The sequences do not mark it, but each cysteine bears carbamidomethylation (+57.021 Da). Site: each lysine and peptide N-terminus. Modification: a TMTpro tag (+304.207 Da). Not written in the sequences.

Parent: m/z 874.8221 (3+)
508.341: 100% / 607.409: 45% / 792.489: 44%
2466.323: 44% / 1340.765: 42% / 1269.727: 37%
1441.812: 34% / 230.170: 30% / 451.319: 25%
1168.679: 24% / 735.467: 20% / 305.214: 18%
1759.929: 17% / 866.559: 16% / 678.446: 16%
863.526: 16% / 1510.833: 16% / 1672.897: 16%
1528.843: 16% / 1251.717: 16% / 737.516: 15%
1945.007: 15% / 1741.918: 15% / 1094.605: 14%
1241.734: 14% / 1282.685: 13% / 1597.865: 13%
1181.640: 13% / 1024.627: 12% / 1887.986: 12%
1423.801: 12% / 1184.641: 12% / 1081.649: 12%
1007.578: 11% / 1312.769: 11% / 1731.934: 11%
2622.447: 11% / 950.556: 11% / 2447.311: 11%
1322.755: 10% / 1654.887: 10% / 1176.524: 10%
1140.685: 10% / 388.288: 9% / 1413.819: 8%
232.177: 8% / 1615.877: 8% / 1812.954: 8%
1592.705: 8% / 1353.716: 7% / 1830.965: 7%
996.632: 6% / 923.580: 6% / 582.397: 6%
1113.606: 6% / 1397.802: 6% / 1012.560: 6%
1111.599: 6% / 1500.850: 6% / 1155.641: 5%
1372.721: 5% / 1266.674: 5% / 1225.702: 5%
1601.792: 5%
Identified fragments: 451.319 = y1; 508.341 = y2; 607.409 = y3; 678.446 = y4; 735.467 = y5; 792.489 = y6; 863.526 = y7; 950.556 = y8; 1007.578 = y9; 1094.605 = y10; 1181.640 = y11; 1282.685 = y12; 1353.716 = y13; 737.516 = b1; 866.559 = b2; 923.580 = b3; 1024.627 = b4; 1081.649 = b5; 1168.679 = b6; 1269.727 = b7; 1340.765 = b8; 1441.812 = b9; 1528.843 = b10; 1615.877 = b11; 1672.897 = b12; 1759.929 = b13; 1830.965 = b14; 1887.986 = b15; 1945.007 = b16; 1251.717 = b7-H2O; 1322.755 = b8-H2O; 1423.801 = b9-H2O; 1510.833 = b10-H2O; 1597.865 = b11-H2O; 1654.887 = b12-H2O; 1741.918 = b13-H2O; 1812.954 = b14-H2O; 996.632 = a4; 1140.685 = a6; 1241.734 = a7; 1312.769 = a8; 1413.819 = a9; 1500.850 = a10; 1731.934 = a13; 2622.447 = p; 305.214 = cleaved tag
Matches: {"KEGTGSTATSSGSAGGAVGK": "99%"}
Monoisotopic mass: 2621.4442 Da
Error: +0.1 ppm
Share of listed intensity explained: 82%
Bond coverage: 19 of 19
Order not fixed by the main ion series: none

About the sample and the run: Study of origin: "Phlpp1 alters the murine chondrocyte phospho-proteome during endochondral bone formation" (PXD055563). The sample derives from Mus musculus. Experimental condition: material: chondrocytes; extract: total protein (unenriched); fraction: 09. The peptides result from digestion with trypsin. MS used: Orbitrap Fusion Lumos.